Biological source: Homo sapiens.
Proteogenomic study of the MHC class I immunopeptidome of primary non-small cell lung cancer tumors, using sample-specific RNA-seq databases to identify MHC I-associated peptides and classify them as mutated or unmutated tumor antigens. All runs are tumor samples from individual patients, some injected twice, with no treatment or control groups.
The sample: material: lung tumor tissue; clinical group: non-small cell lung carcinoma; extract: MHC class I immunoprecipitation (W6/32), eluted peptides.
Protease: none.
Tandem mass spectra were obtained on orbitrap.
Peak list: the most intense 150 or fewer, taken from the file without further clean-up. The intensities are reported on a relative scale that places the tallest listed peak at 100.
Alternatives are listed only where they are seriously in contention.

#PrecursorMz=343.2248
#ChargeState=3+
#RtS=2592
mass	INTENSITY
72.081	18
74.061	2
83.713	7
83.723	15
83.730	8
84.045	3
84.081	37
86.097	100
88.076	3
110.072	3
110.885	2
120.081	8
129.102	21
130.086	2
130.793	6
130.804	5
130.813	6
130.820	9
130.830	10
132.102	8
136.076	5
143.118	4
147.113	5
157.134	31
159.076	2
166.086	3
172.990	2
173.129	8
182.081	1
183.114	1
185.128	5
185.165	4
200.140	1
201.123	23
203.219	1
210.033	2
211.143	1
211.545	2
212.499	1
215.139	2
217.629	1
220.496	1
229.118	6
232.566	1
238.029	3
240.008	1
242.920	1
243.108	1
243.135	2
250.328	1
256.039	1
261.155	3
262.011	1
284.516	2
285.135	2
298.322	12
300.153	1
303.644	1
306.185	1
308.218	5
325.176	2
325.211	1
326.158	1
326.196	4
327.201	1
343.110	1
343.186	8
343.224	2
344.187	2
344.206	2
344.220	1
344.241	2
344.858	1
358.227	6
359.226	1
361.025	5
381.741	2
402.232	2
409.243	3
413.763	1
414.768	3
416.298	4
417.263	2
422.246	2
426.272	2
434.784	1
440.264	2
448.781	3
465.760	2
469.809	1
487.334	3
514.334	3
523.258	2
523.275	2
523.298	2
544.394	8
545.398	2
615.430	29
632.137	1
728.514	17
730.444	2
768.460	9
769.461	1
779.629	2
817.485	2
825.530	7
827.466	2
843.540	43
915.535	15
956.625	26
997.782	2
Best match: ALDIAKRLK
Certainty: 99%
PTMs: none | Chemical formula: C46H86N14O12 | Monoisotopic mass: 1026.6550 Da | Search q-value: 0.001 | Species: Homo sapiens | Measured neutral mass: 1026.653 Da
Matched peaks: {"74.061": "y1++", "84.081": "imm. K-NH3", "86.097": "imm. L/I", "129.102": "y1-H2O", "130.086": "y1-NH3", "147.113": "y1", "157.134": "a2", "185.128": "b2", "200.140": "y3-NH3++", "201.123": "int LD-CO", "229.118": "int LD", "300.153": "b3", "308.218": "y5++", "343.224": "p+++", "413.763": "y7-NH3++", "416.298": "y3", "469.809": "y8-H2O++", "514.334": "p++", "544.394": "y4", "545.398": "y4 isotope", "615.430": "y5", "728.514": "y6", "825.530": "y7-H2O", "843.540": "y7", "956.625": "y8"}